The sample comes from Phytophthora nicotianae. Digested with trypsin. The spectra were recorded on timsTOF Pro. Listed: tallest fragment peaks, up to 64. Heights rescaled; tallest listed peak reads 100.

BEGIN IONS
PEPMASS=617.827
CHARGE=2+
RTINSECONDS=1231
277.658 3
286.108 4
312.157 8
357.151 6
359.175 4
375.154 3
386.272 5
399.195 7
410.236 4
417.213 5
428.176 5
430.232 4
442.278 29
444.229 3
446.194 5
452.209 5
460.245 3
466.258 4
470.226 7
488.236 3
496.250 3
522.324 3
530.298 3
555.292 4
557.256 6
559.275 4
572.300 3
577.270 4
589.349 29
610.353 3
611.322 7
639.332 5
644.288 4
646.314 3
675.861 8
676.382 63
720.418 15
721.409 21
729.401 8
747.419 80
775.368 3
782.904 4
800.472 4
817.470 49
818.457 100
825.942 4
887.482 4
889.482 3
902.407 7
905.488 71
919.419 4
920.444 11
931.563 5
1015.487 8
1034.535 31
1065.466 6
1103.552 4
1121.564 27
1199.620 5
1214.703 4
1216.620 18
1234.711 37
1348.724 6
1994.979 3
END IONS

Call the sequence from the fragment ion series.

The precursor sits at m/z 617.827 with charge 2+, so the neutral mass is 1233.639 Da.

Reading from the C-terminal end, the y series starts at water plus a proton (19.018):
y(n) 442.278: +423.260 = an unassigned stretch
y(n) 589.349: +147.071 = F
y(n) 676.382: +87.033 = S
y(n) 747.419: +71.037 = A
y(n) 818.457: +71.038 = A
y(n) 905.488: +87.031 = S
y(n) 1034.535: +129.047 = E
y(n) 1121.564: +87.029 = S
Beyond the last y ion, up to the whole peptide (MH+): 113.08 = L/I

b ladder from the N-terminus, baseline proton = 1.007:
b(n) 488.236: +487.229 = an unassigned stretch
b(n) 559.275: +71.039 = A
b(n) 646.314: +87.039 = S

These singly charged ions give only part of the sequence: LSESAASF<gap 423.260>. Leu and Ile weigh the same, so both are written L.

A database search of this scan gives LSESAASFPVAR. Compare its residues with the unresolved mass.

PVAR accounts for the 423.260 gap (calc. 423.259).
Total: 1233.635 Da calculated, 1233.639 Da from the precursor.

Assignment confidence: 99%
Peak labels:
312.157  b(3)-H2O
375.154  int(SESA)
442.278  y(4)
460.245  a(5)
470.226  b(5)-H2O
488.236  b(5)
559.275  b(6)
589.349  y(5)
646.314  b(7)
676.382  y(6)
747.419  y(7)
775.368  b(8)-H2O
818.457  y(8)
887.482  y(9)-H2O
905.488  y(9)
1034.535  y(10)
1103.552  y(11)-H2O
1121.564  y(11)